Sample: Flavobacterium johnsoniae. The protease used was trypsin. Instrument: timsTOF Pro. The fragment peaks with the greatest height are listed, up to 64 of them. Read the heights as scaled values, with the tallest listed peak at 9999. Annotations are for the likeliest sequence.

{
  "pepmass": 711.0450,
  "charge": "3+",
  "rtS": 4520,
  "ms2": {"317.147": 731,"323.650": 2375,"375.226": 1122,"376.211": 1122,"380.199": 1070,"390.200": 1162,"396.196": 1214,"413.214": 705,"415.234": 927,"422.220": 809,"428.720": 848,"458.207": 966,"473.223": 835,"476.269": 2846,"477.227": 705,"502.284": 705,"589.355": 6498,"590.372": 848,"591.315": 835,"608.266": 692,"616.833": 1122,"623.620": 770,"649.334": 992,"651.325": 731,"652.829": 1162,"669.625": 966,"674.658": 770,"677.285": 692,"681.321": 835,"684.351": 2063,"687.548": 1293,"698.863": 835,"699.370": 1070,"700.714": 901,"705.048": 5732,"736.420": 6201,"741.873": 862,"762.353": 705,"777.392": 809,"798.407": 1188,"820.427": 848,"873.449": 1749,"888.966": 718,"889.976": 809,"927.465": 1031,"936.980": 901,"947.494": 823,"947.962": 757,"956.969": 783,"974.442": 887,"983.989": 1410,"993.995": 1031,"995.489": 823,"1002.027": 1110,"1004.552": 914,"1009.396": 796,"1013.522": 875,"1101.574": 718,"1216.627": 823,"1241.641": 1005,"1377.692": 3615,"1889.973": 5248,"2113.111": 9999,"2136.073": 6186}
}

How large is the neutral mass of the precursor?
Neutral mass: 2130.113 Da; formula: (m/z − 1.00728) × 3.

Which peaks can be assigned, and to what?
{"y3 +DIK": 375.226, "y4 +T": 476.269, "y5 +L": 589.355, "y6 +F": 736.420, "y8 +NY": 1013.522, "y10 +LD": 1241.641, "y16": 1889.973, "y17(2+) +I": 1002.027, "b4": 413.214, "b7 +NHL": 777.392, "b9(2+) +IL": 502.284, "y16-NH3(2+)": 936.980, "b7-H2O(2+)": 380.199, "b8-NH3": 873.449, "b10-NH3": 1101.574, "b12-H2O": 1377.692, "b16-H2O(2+)": 927.465, "b17-H2O(2+)": 983.989, "precursor-H2O(3+)": 705.048}

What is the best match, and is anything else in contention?
QINGNHLILDNYFLTDIK, probability 99%

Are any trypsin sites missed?
Missed sites: 0.

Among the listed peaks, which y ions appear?
y3, y4, y5, y6, y8, y10, y16 and y17.

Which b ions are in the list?
b4, b7 and b9.